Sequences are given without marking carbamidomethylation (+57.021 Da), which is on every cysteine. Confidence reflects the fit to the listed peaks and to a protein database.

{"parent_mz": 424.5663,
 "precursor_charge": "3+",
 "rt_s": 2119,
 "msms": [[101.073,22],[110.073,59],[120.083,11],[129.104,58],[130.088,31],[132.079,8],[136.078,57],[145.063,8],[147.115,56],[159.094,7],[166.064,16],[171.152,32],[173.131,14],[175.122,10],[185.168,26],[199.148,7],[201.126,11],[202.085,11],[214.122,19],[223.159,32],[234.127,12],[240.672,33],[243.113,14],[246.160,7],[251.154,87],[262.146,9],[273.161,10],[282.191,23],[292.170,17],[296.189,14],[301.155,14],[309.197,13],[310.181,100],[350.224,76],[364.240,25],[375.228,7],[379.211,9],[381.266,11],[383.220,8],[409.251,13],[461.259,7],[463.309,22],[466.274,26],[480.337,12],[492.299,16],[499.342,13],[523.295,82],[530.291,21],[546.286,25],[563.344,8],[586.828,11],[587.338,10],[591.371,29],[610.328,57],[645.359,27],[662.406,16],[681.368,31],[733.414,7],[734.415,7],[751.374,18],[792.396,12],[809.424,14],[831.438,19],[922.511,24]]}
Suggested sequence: VVNQWVYHAR 99%
Mods: none
Calculated mass: 1270.6571 Da
Error: +15.7 ppm
Share of listed intensity explained: 19%
Backbone bonds with an ion: 7 of 9
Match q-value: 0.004
Precursor neutral mass: 1270.677 Da
Explained peaks: {"175.12": "y1", "246.16": "y2", "383.22": "y3", "546.29": "y4", "645.36": "y5", "831.44": "y6", "199.15": "b2", "171.15": "a2", "101.07": "Q immonium", "110.07": "H immonium", "136.08": "Y immonium", "159.09": "W immonium"}
Probable co-eluting peptide: VLHIQASGGVYK [z=3] - y1 147.12, y2 310.18, b3 350.22, y3 409.25, b4 463.31, y4 466.27, y5 523.30, b5 591.37, y6 610.33, b6 662.41, y7 681.37, y8 809.42, y9 922.51

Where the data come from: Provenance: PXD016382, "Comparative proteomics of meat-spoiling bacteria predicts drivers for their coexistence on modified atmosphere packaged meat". Digestion was done with trypsin. The instrument was Q Exactive HF-X, and the fragmentation method was HCD.